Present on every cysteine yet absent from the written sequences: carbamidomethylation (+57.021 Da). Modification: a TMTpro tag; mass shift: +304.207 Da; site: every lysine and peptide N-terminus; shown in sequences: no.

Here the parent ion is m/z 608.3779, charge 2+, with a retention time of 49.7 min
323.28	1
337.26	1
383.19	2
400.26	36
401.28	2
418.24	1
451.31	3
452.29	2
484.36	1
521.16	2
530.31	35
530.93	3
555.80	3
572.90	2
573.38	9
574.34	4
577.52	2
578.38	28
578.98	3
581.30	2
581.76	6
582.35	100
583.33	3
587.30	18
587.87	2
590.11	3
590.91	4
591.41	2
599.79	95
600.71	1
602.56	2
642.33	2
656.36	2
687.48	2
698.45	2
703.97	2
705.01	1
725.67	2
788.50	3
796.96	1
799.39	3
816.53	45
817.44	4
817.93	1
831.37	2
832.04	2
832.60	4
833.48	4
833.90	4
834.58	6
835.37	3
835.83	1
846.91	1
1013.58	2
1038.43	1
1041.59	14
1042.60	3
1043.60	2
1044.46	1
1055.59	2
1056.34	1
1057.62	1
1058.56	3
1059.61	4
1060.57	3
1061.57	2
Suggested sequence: IRLEPQR (very likely)
Molecular formula: C47[13C]7H95N15[15N]2O14
Mass error: -0.6 ppm
Matched intensity: 41%
Backbone bonds with an ion: 3 of 6
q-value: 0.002
Protein: Catalase-peroxidase (katG, A0A291Q0V3)
Location: 498-504
Protein's organism: Streptomyces formicae
Assignments:
383.19 y3-17
400.26 y3
401.28 y3 isotope
599.79 prec-18^2
642.33 y5
788.50 a4
799.39 b4-17
816.53 b4
817.44 b4 isotope
1041.59 b6
1042.60 b6 isotope

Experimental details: Organism: Streptomyces formicae. Experimental condition: material: whole-cell biomass; medium: SFM agar; time: 5 days growth. Proteins were proteolysed with trypsin. The instrument was Orbitrap Eclipse, and the fragmentation method was CID. The fragment scans are low resolution (about ±0.5 m/z).